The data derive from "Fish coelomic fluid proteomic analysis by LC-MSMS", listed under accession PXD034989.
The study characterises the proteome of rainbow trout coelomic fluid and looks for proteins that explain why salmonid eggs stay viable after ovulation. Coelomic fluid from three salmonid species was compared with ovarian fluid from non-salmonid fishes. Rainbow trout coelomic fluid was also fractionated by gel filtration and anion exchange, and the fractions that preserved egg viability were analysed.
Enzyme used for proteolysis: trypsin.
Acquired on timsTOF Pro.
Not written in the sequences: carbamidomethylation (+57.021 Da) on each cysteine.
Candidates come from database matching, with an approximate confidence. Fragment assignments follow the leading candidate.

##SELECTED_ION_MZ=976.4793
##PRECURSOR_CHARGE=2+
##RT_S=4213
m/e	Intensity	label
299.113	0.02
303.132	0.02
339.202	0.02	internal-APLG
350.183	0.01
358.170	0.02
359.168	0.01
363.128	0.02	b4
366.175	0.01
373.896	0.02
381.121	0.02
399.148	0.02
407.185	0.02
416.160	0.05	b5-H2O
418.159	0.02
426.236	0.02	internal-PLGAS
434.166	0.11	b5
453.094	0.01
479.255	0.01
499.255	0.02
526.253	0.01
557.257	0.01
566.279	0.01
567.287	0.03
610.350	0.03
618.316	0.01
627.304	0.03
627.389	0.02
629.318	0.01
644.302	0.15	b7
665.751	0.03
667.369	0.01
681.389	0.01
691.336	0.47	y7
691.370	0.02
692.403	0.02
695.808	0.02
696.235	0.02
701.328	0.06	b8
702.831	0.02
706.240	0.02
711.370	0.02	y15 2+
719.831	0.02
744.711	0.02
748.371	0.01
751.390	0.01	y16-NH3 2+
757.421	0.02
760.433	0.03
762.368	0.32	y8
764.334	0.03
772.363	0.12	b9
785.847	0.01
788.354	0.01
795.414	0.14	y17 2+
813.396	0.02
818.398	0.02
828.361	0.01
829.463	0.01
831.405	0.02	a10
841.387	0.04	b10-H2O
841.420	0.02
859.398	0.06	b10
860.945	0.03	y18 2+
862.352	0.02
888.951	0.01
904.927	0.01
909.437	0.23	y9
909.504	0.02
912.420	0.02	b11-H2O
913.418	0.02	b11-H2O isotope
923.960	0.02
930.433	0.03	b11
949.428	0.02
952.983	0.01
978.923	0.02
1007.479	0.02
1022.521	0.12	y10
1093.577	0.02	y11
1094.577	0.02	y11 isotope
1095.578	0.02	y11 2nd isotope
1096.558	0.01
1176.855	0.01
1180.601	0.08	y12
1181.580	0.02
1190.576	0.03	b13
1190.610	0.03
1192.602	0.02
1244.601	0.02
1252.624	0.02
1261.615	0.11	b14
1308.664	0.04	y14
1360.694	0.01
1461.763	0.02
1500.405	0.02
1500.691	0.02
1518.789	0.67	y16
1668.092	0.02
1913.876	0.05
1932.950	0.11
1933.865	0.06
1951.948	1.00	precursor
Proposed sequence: GSSMAPLGASALFAPGSTSSR
Conf.: 0.99
Lower-ranked matches: none
Precursor mass error: -1.5 ppm; Bonds covered: 12 of 20; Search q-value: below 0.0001; Neutral mass: 1950.944 Da; Order taken from the database: G1-S3, P15-R21